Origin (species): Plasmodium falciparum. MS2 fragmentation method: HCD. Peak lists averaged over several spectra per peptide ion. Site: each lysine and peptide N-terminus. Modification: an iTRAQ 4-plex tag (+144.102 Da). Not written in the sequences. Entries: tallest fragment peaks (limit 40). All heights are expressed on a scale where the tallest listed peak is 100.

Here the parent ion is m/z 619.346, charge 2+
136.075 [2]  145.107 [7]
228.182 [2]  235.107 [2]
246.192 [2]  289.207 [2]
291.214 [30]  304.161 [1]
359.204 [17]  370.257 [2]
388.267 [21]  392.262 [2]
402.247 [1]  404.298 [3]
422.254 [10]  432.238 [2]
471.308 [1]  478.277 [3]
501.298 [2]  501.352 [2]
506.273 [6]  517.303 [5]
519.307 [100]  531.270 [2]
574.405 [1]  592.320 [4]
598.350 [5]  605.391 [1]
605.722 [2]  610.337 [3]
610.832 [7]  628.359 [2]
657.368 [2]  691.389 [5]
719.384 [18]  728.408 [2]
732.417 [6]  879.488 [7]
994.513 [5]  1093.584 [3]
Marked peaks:
291.21 → y1 +K
422.25 → y2 +M
519.31 → y3 +P
732.42 → y5 +NV
879.49 → y6 +F
994.51 → y7 +D
359.20 → b2 +VD
506.27 → b3 +F
719.38 → b5 +NV
501.30 → y3-H2O
478.28 → a3
691.39 → a5
610.34 → prec-H2O++
610.83 → prec-NH3++
145.11 → whole tag
Candidate peptides: {"VDFNVPMK": "confident"}
Mods: only the fixed ones
Formula: C51[13C]6H92N12[15N]2O14S
Calculated mass: 1236.6780 Da
Share of listed intensity explained: 75%
Bond coverage: 6 of 7
Order not fixed by the main ion series: N4-V5